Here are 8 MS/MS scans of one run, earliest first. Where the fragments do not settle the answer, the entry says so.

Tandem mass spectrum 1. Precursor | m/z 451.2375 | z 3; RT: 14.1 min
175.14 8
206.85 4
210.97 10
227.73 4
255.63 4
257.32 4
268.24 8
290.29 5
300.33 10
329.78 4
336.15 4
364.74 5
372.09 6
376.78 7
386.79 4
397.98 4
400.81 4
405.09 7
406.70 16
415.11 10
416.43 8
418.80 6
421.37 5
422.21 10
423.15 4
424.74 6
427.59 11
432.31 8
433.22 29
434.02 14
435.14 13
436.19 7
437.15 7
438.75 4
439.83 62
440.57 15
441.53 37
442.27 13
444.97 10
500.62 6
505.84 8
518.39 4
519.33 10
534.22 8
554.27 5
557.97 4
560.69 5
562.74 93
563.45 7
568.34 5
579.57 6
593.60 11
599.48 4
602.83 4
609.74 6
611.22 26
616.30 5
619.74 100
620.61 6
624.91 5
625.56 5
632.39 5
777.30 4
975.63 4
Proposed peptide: INNEQSSYLKR, firm
Fragment ions:
175.14 8 y1
206.85 4 ?
210.97 10 b2-17
227.73 4 ?
255.63 4 ?
257.32 4 ?
268.24 8 ?
290.29 5 ?
300.33 10 b5^2
329.78 4 ?
336.15 4 ?
364.74 5 ?
372.09 6 ?
376.78 7 ?
386.79 4 ?
397.98 4 ?
400.81 4 ?
405.09 7 ?
406.70 16 ?
415.11 10 ?
416.43 8 y3
418.80 6 ?
421.37 5 ?
422.21 10 ?
423.15 4 ?
424.74 6 ?
427.59 11 ?
432.31 8 y7-18^2
433.22 29 ?
434.02 14 ?
435.14 13 ?
436.19 7 ?
437.15 7 ?
438.75 4 ?
439.83 62 ?
440.57 15 ?
441.53 37 y7^2
442.27 13 ?
444.97 10 ?
500.62 6 ?
505.84 8 y8^2
518.39 4 ?
519.33 10 ?
534.22 8 ?
554.27 5 ?
557.97 4 ?
560.69 5 ?
562.74 93 y9^2
563.45 7 ?
568.34 5 ?
579.57 6 ?
593.60 11 ?
599.48 4 ?
602.83 4 ?
609.74 6 ?
611.22 26 ?
616.30 5 ?
619.74 100 y10^2
620.61 6 ?
624.91 5 ?
625.56 5 ?
632.39 5 ?
777.30 4 ?
975.63 4 ?

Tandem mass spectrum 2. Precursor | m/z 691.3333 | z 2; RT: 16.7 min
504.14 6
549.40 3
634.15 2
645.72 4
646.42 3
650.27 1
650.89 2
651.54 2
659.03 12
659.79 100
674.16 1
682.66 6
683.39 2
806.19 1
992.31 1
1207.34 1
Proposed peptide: M[+15.9949]IDRESSLMQR, fair; else MIDRESSLM[+15.9949]QR, speculative
The doubt is over which residue is modified.
Fragment ions, assuming the first: nothing assigned

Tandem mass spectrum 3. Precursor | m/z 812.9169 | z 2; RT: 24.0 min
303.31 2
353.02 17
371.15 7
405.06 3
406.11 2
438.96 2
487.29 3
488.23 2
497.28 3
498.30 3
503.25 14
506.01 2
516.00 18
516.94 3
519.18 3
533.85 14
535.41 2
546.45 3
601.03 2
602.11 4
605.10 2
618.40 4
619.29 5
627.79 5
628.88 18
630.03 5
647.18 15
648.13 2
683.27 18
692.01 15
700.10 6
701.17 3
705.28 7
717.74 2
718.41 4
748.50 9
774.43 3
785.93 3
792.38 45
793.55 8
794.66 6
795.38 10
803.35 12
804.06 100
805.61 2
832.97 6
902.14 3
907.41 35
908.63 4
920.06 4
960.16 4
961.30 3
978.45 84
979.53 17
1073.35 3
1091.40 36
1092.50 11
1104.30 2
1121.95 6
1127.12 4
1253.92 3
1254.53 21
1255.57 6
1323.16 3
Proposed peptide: ELQYIADSSDSLKR, firm
Fragment ions:
303.31 2 y2
353.02 17 b3-18
371.15 7 b3
405.06 3 ?
406.11 2 ?
438.96 2 ?
487.29 3 ?
488.23 2 ?
497.28 3 ?
498.30 3 ?
503.25 14 y4
506.01 2 ?
516.00 18 b4-18
516.94 3 b4-18 M+1
519.18 3 ?
533.85 14 ?
535.41 2 ?
546.45 3 ?
601.03 2 ?
602.11 4 ?
605.10 2 ?
618.40 4 y5
619.29 5 a5
627.79 5 y11^2
628.88 18 ?
630.03 5 ?
647.18 15 b5
648.13 2 b5 M+1
683.27 18 ?
692.01 15 y12^2
700.10 6 ?
701.17 3 ?
705.28 7 y6
717.74 2 ?
718.41 4 b6
748.50 9 y13^2
774.43 3 y7-18
785.93 3 ?
792.38 45 y7
793.55 8 y7 M+1
794.66 6 ?
795.38 10 ?
803.35 12 ?
804.06 100 p-18^2
805.61 2 ?
832.97 6 ?
902.14 3 ?
907.41 35 y8
908.63 4 ?
920.06 4 ?
960.16 4 ?
961.30 3 ?
978.45 84 y9
979.53 17 y9 M+1
1073.35 3 ?
1091.40 36 y10
1092.50 11 y10 M+1
1104.30 2 b10-18
1121.95 6 ?
1127.12 4 ?
1253.92 3 ?
1254.53 21 y11
1255.57 6 y11 M+1
1323.16 3 ?

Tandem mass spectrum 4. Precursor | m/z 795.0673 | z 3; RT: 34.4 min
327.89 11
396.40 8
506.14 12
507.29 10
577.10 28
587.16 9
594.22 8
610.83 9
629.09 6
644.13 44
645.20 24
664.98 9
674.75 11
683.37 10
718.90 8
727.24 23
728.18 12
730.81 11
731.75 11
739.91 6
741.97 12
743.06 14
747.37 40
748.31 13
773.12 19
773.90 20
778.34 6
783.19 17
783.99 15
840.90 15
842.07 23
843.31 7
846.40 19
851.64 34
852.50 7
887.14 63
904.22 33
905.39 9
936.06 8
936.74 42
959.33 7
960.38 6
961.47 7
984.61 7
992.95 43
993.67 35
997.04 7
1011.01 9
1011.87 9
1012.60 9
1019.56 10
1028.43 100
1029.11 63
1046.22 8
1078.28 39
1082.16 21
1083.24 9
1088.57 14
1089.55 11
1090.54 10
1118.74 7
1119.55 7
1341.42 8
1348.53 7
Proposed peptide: NNVALVAHTEDDSLLFGGVM[+15.9949]HK, firm
Fragment ions:
327.89 11 ?
396.40 8 y7^2
506.14 12 ?
507.29 10 ?
577.10 28 ?
587.16 9 y5
594.22 8 b6-17
610.83 9 ?
629.09 6 ?
644.13 44 y6
645.20 24 y6 M+1
664.98 9 ?
674.75 11 ?
683.37 10 ?
718.90 8 ?
727.24 23 ?
728.18 12 ?
730.81 11 ?
731.75 11 ?
739.91 6 ?
741.97 12 ?
743.06 14 ?
747.37 40 ?
748.31 13 ?
773.12 19 ?
773.90 20 y14-18^2
778.34 6 ?
783.19 17 y14^2
783.99 15 ?
840.90 15 ?
842.07 23 ?
843.31 7 ?
846.40 19 ?
851.64 34 y15^2
852.50 7 ?
887.14 63 y16^2
904.22 33 y8
905.39 9 y8 M+1
936.06 8 ?
936.74 42 y17^2
959.33 7 ?
960.38 6 ?
961.47 7 ?
984.61 7 ?
992.95 43 y18^2
993.67 35 ?
997.04 7 ?
1011.01 9 ?
1011.87 9 ?
1012.60 9 ?
1019.56 10 y19-18^2
1028.43 100 y19^2
1029.11 63 ?
1046.22 8 ?
1078.28 39 y20^2
1082.16 21 ?
1083.24 9 ?
1088.57 14 ?
1089.55 11 ?
1090.54 10 ?
1118.74 7 ?
1119.55 7 ?
1341.42 8 ?
1348.53 7 b13-18

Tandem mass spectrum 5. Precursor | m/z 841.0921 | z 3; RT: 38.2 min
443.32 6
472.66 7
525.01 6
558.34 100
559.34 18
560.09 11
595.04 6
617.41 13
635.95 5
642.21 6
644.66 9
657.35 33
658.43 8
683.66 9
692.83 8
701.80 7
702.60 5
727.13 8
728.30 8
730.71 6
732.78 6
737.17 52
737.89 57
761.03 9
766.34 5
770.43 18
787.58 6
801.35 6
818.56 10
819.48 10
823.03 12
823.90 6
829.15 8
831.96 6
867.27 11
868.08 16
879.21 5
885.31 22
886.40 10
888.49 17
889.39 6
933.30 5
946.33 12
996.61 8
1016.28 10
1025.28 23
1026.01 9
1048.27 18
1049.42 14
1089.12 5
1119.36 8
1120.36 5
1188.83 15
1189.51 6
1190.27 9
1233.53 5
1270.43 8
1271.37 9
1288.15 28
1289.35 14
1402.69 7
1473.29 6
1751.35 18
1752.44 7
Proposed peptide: [-17.0265]-QLTFGTDEKDAVNAYDIVPGKTR, firm
Fragment ions:
443.32 6 ?
472.66 7 ?
525.01 6 ?
558.34 100 y5
559.34 18 y5 M+1
560.09 11 ?
595.04 6 b11^2
617.41 13 y11^2
635.95 5 ?
642.21 6 ?
644.66 9 b12^2
657.35 33 y6
658.43 8 y6 M+1
683.66 9 y19^3
692.83 8 b13-18^2
701.80 7 b13^2
702.60 5 ?
727.13 8 ?
728.30 8 b14-18^2 or b7-18
730.71 6 ?
732.78 6 y20^3
737.17 52 b14^2
737.89 57 ?
761.03 9 ?
766.34 5 y21^3
770.43 18 y7
787.58 6 ?
801.35 6 ?
818.56 10 b15^2
819.48 10 ?
823.03 12 ?
823.90 6 ?
829.15 8 ?
831.96 6 ?
867.27 11 y8-18 or b16-18^2
868.08 16 ?
879.21 5 ?
885.31 22 y8
886.40 10 y8 M+1
888.49 17 y16^2
889.39 6 ?
933.30 5 ?
946.33 12 y17^2
996.61 8 y18^2
1016.28 10 y19-17^2 or y19-18^2
1025.28 23 y19^2
1026.01 9 ?
1048.27 18 y9
1049.42 14 y9 M+1
1089.12 5 ?
1119.36 8 y10
1120.36 5 y10 M+1
1188.83 15 ?
1189.51 6 b11
1190.27 9 ?
1233.53 5 y11
1270.43 8 b12-18
1271.37 9 b12-17
1288.15 28 ?
1289.35 14 ?
1402.69 7 b13
1473.29 6 ?
1751.35 18 b16
1752.44 7 b16 M+1

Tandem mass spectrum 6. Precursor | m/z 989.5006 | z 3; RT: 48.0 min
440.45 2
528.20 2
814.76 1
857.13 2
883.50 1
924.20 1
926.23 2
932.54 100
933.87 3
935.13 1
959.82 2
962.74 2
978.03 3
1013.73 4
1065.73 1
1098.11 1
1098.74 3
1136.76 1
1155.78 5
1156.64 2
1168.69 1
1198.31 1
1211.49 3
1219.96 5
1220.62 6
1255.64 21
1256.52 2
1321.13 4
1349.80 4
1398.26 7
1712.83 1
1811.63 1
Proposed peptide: GNPGMAQDGITLVDIAENDHQGLVQFVK, good
Fragment ions:
440.45 2 ?
528.20 2 b6
814.76 1 ?
857.13 2 y15^2
883.50 1 ?
924.20 1 ?
926.23 2 ?
932.54 100 y26^3
933.87 3 ?
935.13 1 ?
959.82 2 ?
962.74 2 ?
978.03 3 ?
1013.73 4 y18^2
1065.73 1 ?
1098.11 1 ?
1098.74 3 y20^2
1136.76 1 ?
1155.78 5 b12
1156.64 2 b12 M+1
1168.69 1 ?
1198.31 1 ?
1211.49 3 ?
1219.96 5 ?
1220.62 6 y22^2
1255.64 21 y23^2
1256.52 2 ?
1321.13 4 y24^2
1349.80 4 y25^2
1398.26 7 y26^2
1712.83 1 y15
1811.63 1 ?

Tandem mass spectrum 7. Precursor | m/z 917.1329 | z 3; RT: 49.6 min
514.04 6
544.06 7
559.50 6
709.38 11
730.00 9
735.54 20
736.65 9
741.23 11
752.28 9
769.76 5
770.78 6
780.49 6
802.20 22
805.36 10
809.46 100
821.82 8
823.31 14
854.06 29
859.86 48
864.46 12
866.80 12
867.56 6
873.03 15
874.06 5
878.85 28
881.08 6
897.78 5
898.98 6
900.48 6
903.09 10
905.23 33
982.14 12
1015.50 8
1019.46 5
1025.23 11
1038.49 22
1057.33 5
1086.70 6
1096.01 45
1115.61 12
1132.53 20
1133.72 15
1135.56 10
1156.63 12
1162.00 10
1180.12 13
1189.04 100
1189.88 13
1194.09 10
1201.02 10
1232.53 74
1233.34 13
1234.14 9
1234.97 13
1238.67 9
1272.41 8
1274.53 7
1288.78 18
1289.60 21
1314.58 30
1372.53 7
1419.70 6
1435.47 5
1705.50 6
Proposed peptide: TALSWDNQTDFRPLVEADEVIMAK, good
Fragment ions:
514.04 6 ?
544.06 7 ?
559.50 6 b5
709.38 11 b12-18^2
730.00 9 ?
735.54 20 ?
736.65 9 ?
741.23 11 ?
752.28 9 ?
769.76 5 ?
770.78 6 ?
780.49 6 ?
802.20 22 ?
805.36 10 y7
809.46 100 y14^2
821.82 8 ?
823.31 14 b14^2
854.06 29 ?
859.86 48 y22^3
864.46 12 ?
866.80 12 y15^2
867.56 6 ?
873.03 15 b15^2
874.06 5 ?
878.85 28 ?
881.08 6 ?
897.78 5 ?
898.98 6 ?
900.48 6 ?
903.09 10 ?
905.23 33 ?
982.14 12 ?
1015.50 8 ?
1019.46 5 ?
1025.23 11 ?
1038.49 22 y18^2
1057.33 5 ?
1086.70 6 ?
1096.01 45 y19^2
1115.61 12 b10-17
1132.53 20 b10
1133.72 15 b10 M+1
1135.56 10 b20-18^2
1156.63 12 ?
1162.00 10 ?
1180.12 13 y20-18^2
1189.04 100 y20^2
1189.88 13 ?
1194.09 10 ?
1201.02 10 b21^2
1232.53 74 y21^2
1233.34 13 ?
1234.14 9 ?
1234.97 13 ?
1238.67 9 ?
1272.41 8 ?
1274.53 7 ?
1288.78 18 ?
1289.60 21 y22^2
1314.58 30 y12
1372.53 7 ?
1419.70 6 ?
1435.47 5 b12
1705.50 6 ?

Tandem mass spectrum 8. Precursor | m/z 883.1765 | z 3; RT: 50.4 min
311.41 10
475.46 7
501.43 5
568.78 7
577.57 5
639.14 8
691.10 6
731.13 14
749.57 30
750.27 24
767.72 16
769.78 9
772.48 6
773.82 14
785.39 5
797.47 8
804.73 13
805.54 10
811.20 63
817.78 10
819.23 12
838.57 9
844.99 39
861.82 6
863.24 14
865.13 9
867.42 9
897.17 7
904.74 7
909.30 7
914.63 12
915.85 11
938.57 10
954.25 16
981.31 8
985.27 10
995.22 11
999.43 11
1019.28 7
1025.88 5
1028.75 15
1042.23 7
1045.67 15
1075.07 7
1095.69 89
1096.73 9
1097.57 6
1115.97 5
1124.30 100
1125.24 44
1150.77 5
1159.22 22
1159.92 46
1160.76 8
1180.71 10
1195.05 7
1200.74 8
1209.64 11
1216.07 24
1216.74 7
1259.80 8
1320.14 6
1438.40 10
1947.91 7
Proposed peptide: DTLAGPWNAIAEKAPIGAVLTGVVKR, firm
Fragment ions:
311.41 10 ?
475.46 7 ?
501.43 5 y4
568.78 7 ?
577.57 5 ?
639.14 8 ?
691.10 6 ?
731.13 14 ?
749.57 30 y22^3
750.27 24 ?
767.72 16 ?
769.78 9 y15^2
772.48 6 y7
773.82 14 ?
785.39 5 ?
797.47 8 ?
804.73 13 y16^2
805.54 10 ?
811.20 63 y24^3
817.78 10 ?
819.23 12 ?
838.57 9 ?
844.99 39 y25^3
861.82 6 y17^2
863.24 14 ?
865.13 9 ?
867.42 9 ?
897.17 7 y18^2
904.74 7 ?
909.30 7 b9-17
914.63 12 ?
915.85 11 ?
938.57 10 b19^2
954.25 16 y19^2
981.31 8 ?
985.27 10 ?
995.22 11 b20^2
999.43 11 y10
1019.28 7 ?
1025.88 5 ?
1028.75 15 ?
1042.23 7 ?
1045.67 15 b21^2
1075.07 7 ?
1095.69 89 y21^2
1096.73 9 ?
1097.57 6 ?
1115.97 5 ?
1124.30 100 y22^2
1125.24 44 ?
1150.77 5 ?
1159.22 22 ?
1159.92 46 y23^2
1160.76 8 ?
1180.71 10 ?
1195.05 7 ?
1200.74 8 ?
1209.64 11 y12
1216.07 24 y24^2
1216.74 7 ?
1259.80 8 ?
1320.14 6 ?
1438.40 10 b14
1947.91 7 ?

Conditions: Biological source: Trichococcus patagoniensis. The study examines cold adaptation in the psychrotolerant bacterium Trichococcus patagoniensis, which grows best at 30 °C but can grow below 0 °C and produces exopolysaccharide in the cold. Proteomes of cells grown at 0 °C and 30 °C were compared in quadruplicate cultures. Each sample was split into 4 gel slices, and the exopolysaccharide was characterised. Sample details: strain: DSM 18806T; material: cells; treatment: growth at 30 °C; extract: French press lysate, in-gel tryptic digest; fraction: gel slice b. The proteins had been digested by trypsin. The fragmentation method was CID, and the measurements were made on LTQ Orbitrap. Fragment masses are of low resolution, good to about 0.5 m/z.